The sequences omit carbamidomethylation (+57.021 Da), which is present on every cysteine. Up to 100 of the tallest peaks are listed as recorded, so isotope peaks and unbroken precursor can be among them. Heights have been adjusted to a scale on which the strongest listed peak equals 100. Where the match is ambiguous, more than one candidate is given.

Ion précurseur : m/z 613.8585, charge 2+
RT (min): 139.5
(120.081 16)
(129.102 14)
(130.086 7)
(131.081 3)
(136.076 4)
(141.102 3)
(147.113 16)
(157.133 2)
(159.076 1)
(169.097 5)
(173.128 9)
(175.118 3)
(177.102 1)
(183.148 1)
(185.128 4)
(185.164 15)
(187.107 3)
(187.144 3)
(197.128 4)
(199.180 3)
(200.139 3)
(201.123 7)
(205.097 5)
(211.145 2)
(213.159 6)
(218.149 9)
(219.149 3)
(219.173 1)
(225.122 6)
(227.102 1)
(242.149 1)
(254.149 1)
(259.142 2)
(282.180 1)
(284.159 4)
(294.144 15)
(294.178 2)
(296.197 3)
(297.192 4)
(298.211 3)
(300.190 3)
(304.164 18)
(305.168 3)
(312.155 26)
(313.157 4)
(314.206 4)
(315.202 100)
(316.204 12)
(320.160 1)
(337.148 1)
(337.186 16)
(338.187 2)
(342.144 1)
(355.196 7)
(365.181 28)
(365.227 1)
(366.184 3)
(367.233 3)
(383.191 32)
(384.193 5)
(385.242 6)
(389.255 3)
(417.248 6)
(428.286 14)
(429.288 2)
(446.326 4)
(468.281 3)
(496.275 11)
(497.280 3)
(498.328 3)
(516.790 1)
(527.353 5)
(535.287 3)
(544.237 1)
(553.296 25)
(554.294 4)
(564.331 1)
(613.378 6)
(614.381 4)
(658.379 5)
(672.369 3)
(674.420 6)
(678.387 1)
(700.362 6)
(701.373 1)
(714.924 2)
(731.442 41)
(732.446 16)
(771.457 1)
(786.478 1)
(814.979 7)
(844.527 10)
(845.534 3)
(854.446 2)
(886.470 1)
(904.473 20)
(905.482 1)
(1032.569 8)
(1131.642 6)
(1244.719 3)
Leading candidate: [-17.0265]-QLSALGFVIPAK (99%)
Modifications: cyclisation to pyroglutamate on the N-terminus
Elemental formula: C59H95N13O15
From protein: Cytoplasmic dynein 2 heavy chain 1 (DYNC2H1, Q8NCM8)
Protein's organism: Homo sapiens
Peak assignments: 147.11 [y(1)] | 218.15 [y(2)] | 315.20 [y(3)] | 428.29 [y(4)] | 527.35 [y(5)] | 674.42 [y(6)] | 731.44 [y(7)] | 844.53 [y(8)] | 225.12 [b(2)] | 312.16 [b(3)] | 383.19 [b(4)] | 496.28 [b(5)] | 553.30 [b(6)] | 700.36 [b(7)] | 129.10 [y(1)-18] | 130.09 [y(1)-17] | 200.14 [y(2)-18] | 201.12 [y(2)-17] | 297.19 [y(3)-18] | 294.14 [b(3)-18] | 365.18 [b(4)-18] | 535.29 [b(6)-18] | 197.13 [a(2)] | 284.16 [a(3)] | 355.20 [a(4)] | 468.28 [a(5)] | 672.37 [a(7)] | 131.08 [SA-28 internal] | 141.10 [PA-28 internal] | 157.13 [AL-28 internal] | 159.08 [SA internal] | 169.10 [PA internal] | 177.10 [GF-28 internal] | 183.15 [IP-28 internal] | 185.13 [AL internal] | 185.16 [VI-28 internal] | 205.10 [GF internal] | 211.15 [IP internal] | 213.16 [VI internal] | 242.15 [ALG internal] | 282.18 [IPA internal] | 304.16 [GFV internal] | 385.24 [LSAL internal] | 417.25 [LGFV internal] | 120.08 [Imm-F] | 305.17 [GFV internal+i] | 313.16 [b(3)+i] | 316.20 [y(3)+i] | 366.18 [b(4)-18+i] | 384.19 [b(4)+i] | 429.29 [y(4)+i] | 497.28 [b(5)+i] | 554.29 [b(6)+i] | 732.45 [y(7)+i] | 845.53 [y(8)+i]

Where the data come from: Source species: Homo sapiens. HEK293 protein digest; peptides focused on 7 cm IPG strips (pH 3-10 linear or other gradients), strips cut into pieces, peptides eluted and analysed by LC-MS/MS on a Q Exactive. Sample conditions: run type: fraction series; strain: HEK293; material: cells; dose: 1 mg peptide; fraction: 06. Protease: trypsin. Note that fragmentation was by HCD.